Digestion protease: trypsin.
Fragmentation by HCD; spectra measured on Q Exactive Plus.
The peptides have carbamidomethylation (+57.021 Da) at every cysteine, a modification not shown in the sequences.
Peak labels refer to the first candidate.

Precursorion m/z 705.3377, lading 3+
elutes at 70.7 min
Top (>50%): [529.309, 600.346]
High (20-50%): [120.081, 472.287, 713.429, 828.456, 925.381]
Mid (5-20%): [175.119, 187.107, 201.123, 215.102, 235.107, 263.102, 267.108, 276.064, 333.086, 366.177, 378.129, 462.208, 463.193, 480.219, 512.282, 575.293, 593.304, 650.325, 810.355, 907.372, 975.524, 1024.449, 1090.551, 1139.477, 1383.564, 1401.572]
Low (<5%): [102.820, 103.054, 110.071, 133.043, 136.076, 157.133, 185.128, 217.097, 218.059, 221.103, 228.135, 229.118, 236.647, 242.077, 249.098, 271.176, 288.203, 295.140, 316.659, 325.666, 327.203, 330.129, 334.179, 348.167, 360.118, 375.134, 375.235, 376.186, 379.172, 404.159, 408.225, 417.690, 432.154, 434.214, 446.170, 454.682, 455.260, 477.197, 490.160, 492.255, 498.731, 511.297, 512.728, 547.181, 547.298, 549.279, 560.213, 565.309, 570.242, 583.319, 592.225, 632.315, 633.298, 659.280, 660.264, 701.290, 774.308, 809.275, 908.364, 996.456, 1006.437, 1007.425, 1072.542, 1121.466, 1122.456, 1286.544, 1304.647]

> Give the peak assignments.
600.346  y6
529.309  y5
120.081  Imm-F
713.429  y7
828.456  y8
925.381  b8
472.287  y4
1090.551  y10
1401.572  b12
593.304  b5
1139.477  b10
263.102  int(DF)
975.524  y9
378.129  int(DFD)
1024.449  b9
235.107  int(DF-CO)
175.119  y1
480.219  b4
650.325  b6
366.177  b3
267.108  b2
810.355  b7
463.193  b8 2+
215.102  int(DV)
575.293  b5-H2O
907.372  b8-H2O
201.123  int(SI)
1383.564  b12-H2O
333.086  int(GCD)
462.208  b4-H2O
187.107  int(DV-CO)
512.282  y5-NH3
276.064  int(CD)
1121.466  b10-H2O
330.129  int(DVD)
565.309  a5
133.043  Imm-C(cam)
249.098  b2-H2O
236.647  y4 2+
570.242  b10 2+
455.260  y4-NH3
325.666  b6 2+
908.364  b8-NH3
490.160  int(CDVD)
1006.437  b9-H2O
632.315  b6-H2O
348.167  b3-H2O
446.170  int(LGCD)
185.128  int(IA)
477.197  int(DVDF)
218.059  int(GC)
110.071  Imm-H
375.235  y3
157.133  int(IA-CO)
229.118  int(DI)
583.319  y6-NH3
996.456  a9
1122.456  b10-NH3
1007.425  b9-NH3
327.203  int(VNL)
1072.542  y10-H2O
1286.544  b11
511.297  y5-H2O
701.290  b12 2+
375.134  int(CDV)
454.682  b8-NH3 2+
512.728  b9 2+
432.154  int(GCDV)
633.298  b6-NH3
376.186  int(FDI)
228.135  y4-NH3 2+
288.203  y2
316.659  b6-H2O 2+
1304.647  y12
271.176  y2-NH3

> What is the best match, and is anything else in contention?
EHVNLGCDVDFDIAGPSIR - 99%

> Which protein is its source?
Non-selective voltage-gated ion channel VDAC1 (VDAC1, Q9MZ16), residues 121 to 139 (not unique: other genes encoding it, 1).

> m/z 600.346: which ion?
m/z 600.346 = y6; the last 6 residues (AGPSIR), charge 1+.

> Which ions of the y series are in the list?
y1, y2, y3, y4, y5, y6, y7, y8, y9, y10 and y12.